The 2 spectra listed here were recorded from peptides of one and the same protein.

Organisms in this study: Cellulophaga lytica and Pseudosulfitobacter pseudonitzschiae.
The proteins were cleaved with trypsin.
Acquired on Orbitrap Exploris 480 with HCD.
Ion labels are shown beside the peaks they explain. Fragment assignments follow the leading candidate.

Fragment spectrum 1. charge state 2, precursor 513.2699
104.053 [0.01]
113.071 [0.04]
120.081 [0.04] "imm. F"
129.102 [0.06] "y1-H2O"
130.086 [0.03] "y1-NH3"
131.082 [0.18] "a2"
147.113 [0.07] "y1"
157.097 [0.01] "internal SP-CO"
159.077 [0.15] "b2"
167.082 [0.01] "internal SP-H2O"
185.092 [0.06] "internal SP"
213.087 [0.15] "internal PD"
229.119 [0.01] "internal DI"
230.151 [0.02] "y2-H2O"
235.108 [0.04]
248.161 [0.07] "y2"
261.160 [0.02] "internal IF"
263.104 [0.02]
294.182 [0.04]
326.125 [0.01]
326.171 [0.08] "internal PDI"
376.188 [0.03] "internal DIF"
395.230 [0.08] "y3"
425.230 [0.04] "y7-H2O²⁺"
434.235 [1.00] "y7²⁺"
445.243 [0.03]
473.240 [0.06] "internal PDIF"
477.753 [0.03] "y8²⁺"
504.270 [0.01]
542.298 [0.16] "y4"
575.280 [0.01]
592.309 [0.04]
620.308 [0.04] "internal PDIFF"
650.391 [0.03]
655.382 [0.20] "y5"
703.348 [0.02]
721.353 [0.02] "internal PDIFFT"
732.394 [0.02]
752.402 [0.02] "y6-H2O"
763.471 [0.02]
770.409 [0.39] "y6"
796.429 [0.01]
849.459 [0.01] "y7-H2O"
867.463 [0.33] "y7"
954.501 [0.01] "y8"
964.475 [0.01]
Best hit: ASPDIFFTK, 0.99

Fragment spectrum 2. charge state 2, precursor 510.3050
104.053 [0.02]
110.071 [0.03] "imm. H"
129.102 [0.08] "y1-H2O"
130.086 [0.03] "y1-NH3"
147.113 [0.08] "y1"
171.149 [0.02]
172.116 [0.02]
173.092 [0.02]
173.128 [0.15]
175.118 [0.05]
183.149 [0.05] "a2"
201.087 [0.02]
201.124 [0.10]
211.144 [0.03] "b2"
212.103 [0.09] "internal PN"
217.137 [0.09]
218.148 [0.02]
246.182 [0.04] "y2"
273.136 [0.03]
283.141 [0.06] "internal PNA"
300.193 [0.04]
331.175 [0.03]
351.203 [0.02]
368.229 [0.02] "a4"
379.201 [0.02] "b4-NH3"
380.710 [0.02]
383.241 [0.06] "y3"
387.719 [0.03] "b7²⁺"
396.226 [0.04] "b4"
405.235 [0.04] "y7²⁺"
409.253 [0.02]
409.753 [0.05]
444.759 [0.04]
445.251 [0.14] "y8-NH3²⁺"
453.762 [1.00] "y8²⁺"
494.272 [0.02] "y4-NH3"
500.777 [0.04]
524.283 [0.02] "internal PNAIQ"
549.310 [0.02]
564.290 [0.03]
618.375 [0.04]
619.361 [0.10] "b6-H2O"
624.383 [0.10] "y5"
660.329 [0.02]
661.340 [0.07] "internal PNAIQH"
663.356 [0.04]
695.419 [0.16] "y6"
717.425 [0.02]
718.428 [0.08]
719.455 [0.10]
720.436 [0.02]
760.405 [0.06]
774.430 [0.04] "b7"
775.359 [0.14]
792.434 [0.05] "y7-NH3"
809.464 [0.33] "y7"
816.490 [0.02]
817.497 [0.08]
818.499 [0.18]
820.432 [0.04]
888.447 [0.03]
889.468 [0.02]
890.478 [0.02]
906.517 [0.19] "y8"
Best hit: IPNAIQHVK, 0.99

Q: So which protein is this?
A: Multifunctional fusion protein (secD, F0RGC4, Cellulophaga lytica).

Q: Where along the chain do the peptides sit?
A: ASPDIFFTK (154-162), IPNAIQHVK (347-355).

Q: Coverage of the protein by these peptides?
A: Coverage: 18 of 999 residues, 2%.